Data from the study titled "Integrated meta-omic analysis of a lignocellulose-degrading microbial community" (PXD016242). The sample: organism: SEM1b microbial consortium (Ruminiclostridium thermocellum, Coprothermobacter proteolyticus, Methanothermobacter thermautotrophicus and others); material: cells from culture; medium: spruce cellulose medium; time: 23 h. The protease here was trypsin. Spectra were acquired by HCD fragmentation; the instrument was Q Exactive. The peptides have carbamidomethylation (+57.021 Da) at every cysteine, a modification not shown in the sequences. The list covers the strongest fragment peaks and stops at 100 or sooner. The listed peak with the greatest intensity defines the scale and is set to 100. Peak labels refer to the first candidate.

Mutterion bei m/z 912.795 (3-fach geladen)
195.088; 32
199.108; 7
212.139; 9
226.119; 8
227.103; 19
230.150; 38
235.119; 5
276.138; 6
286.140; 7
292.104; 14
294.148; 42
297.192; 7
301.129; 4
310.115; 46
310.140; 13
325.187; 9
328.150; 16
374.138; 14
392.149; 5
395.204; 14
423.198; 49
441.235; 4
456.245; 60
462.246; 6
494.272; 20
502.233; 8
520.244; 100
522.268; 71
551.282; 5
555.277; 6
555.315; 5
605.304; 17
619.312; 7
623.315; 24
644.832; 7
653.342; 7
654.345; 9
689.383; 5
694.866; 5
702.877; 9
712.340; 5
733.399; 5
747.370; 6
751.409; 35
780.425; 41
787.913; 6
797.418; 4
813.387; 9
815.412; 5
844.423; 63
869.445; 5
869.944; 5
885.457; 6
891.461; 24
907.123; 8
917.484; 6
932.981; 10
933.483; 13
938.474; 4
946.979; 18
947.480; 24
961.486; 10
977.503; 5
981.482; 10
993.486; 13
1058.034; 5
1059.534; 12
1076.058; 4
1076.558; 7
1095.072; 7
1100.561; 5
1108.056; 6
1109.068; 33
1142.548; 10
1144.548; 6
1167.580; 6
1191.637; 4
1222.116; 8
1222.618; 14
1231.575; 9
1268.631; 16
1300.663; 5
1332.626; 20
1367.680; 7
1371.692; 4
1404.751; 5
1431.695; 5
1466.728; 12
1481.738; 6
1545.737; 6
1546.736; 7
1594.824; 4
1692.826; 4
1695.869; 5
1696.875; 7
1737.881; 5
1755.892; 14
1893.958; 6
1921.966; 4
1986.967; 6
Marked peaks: 294.148 y2 +M(+15.99)K; 520.244 y4 +PE; 619.312 y5 +V; 747.370 y7 +GA; 844.423 y8 +P; 981.482 y9 +H; 1144.548 y10 +Y; 1231.575 y11 +S; 1332.626 y12 +T; 1431.695 y13 +V; 1545.737 y14 +N; 993.486 y18++; 1108.056 y20++ +TK; 195.088 b2 +HG; 310.115 b3 +D; 423.198 b4 +L; 522.268 b5 +V; 623.315 b6 +T; 751.409 b7 +K; 977.503 b9 +PE; 1191.637 b11 +TL; 653.342 b12++ +N; 1404.751 b13 +V; 702.877 b13++; 1755.892 b16 +TSY; 946.979 b17++ +H; 1059.534 b20++ +PGA; 1109.068 b21++ +V; 1222.116 b23++ +PE; 230.150 y2-CH4SO; 276.138 y2-H2O; 456.245 y4-CH4SO; 502.233 y4-H2O; 555.315 y5-CH4SO; 780.425 y8-CH4SO; 917.484 y9-CH4SO; 1167.580 y11-CH4SO; 1268.631 y12-CH4SO; 1481.738 y14-CH4SO; 1594.824 y15-CH4SO; 1695.869 y16-CH4SO; 1921.966 y18-CH4SO; 961.486 y18-CH4SO++; 1076.058 y20-CH4SO++; 292.104 b3-H2O; 605.304 b6-H2O; 733.399 b7-H2O; 644.832 b12-NH3++; 787.913 b15-H2O++; 1737.881 b16-H2O; 869.445 b16-H2O++; 869.944 b16-NH3++; 938.474 b17-NH3++; 1100.561 b21-NH3++; 395.204 a4; 494.272 a5; 891.461 prec-CH4SO+++; 907.123 prec-NH3+++; 199.108 int PE-CO; 226.119 int PGA; 227.103 int PE; 235.119 int HP; 286.140 int GDL; 301.129 int YH; 310.140 int PET-H2O; 325.187 int PGAV; 328.150 int PET; 374.138 int PEM(+15.99); 441.235 int PETL; 551.282 int PGAVPE; 555.277 int PETLN; 654.345 int PETLNV; 947.480 b17++ isotope; 1076.558 y20-CH4SO++ isotope; 1222.618 b23++ isotope; 1546.736 y14 isotope; 1696.875 y16-CH4SO isotope
Best hit: HGDLVTKPETLNVTSYHPGAVPEM(+15.99)K [almost certain, 99%]
Theoretical neutral mass: 2735.3589 Da
Bond coverage: 18 of 24
Protein's organism: Methanothermobacter thermautotrophicus
Stretches of unproven order: H1-G2, P8-E9, T10-L11, G19-A20, P22-E23, M24-K25